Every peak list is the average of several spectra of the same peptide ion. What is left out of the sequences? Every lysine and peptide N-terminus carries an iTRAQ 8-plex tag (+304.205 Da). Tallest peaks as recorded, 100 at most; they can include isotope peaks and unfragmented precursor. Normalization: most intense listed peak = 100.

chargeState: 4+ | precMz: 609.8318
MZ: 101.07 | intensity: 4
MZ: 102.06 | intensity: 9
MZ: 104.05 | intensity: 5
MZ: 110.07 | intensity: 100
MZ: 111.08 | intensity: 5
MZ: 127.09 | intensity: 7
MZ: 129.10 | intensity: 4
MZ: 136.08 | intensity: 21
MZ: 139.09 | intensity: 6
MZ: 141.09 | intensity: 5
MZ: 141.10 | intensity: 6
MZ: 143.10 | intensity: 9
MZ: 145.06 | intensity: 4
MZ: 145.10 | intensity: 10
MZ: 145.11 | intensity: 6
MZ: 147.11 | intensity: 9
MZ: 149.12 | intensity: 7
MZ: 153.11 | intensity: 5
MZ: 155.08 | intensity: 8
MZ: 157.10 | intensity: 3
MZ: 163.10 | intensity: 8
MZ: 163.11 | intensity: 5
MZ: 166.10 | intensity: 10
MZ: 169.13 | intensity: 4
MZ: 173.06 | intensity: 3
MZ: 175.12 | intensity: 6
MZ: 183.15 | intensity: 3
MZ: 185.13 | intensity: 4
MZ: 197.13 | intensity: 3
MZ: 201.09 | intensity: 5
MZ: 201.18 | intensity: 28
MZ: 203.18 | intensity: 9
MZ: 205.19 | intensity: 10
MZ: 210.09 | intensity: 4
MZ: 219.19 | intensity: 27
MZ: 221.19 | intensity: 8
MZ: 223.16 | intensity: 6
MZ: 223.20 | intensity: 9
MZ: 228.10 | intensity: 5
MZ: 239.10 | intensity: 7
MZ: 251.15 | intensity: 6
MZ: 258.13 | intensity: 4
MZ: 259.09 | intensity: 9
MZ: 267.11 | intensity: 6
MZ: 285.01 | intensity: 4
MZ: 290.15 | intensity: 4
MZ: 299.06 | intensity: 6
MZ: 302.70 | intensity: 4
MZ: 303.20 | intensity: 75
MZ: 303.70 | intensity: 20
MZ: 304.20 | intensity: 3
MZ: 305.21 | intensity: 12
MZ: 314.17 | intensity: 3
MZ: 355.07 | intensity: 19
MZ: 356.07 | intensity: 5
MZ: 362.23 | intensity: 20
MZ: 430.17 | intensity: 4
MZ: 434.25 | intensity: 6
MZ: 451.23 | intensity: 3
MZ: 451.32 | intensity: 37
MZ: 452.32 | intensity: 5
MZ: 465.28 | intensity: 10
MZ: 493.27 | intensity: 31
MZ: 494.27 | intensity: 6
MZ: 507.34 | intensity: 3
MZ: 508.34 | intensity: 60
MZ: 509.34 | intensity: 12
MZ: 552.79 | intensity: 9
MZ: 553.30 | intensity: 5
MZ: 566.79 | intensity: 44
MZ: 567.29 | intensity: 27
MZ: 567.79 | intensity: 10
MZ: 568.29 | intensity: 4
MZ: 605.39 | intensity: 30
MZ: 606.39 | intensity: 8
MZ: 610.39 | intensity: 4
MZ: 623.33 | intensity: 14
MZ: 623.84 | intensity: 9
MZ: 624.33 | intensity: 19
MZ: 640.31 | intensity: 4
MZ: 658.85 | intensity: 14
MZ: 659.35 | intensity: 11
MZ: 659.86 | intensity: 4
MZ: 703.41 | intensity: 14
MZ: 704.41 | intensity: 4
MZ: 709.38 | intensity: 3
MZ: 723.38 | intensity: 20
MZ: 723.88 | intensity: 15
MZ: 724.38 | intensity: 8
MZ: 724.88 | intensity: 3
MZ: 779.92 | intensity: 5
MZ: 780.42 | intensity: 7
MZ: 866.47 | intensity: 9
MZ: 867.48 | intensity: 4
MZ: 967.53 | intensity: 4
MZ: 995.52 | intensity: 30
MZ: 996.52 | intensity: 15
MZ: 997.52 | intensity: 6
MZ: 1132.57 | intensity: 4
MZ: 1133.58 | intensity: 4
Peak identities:
110.07: imm(H)
303.20: y3^2
508.34: y2
566.79: b7^2
451.32: y1
493.27: b2
605.39: y3
995.52: b6
567.29: b7^2 isotope
136.08: imm(Y)
362.23: b1
723.38: b10^2
303.70: y3^2 isotope
996.52: b6 isotope
723.88: b10^2 isotope
658.85: b9^2
623.33: b8^2
703.41: b4
305.21: intact tag
509.34: y2 isotope
659.35: b9^2 isotope
567.79: b7^2 2nd isotope
465.28: a2
866.47: b5
102.06: imm(E)
623.84: b8^2 isotope
606.39: y3 isotope
724.38: b10^2 2nd isotope
155.08: int(PG)
780.42: b11^2 isotope
127.09: int(PG-28)
251.15: int(HI)
223.16: int(HI-28)
997.52: b6 2nd isotope
494.27: b2 isotope
267.11: int(EH)
104.05: imm(M)
111.08: imm(H) isotope
779.92: b11^2
452.32: y1 isotope
201.09: int(AE)
659.86: b9^2 2nd isotope
1132.57: b7
704.41: b4 isotope
145.06: int(N(+0.98)G-28)
185.13: int(IA)
1133.58: b7 isotope
568.29: b7^2 3rd isotope
867.48: b5 isotope
430.17: int(YEH)
640.31: int(PLYEH)
967.53: a6
304.20: y3^2 2nd isotope
314.17: int(IAE)
173.06: int(N(+0.98)G)
451.23: int(EHIA)
724.88: b10^2 3rd isotope
Top candidate: GMPLYEHIAELN(+0.98)GTPGK
Confidence: 99%
Competing matches: n/a
Chemical formula: C95[13C]14H174N26[15N]2O32S
Calculated mass: 2435.2980 Da
Explained intensity: 72%
Bonds covered: 13 of 16
Taxon: Escherichia coli
Residues whose order the peaks leave open: P3-L4, N12-T14

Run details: Origin (species): Escherichia coli. Peptides were fragmented with HCD.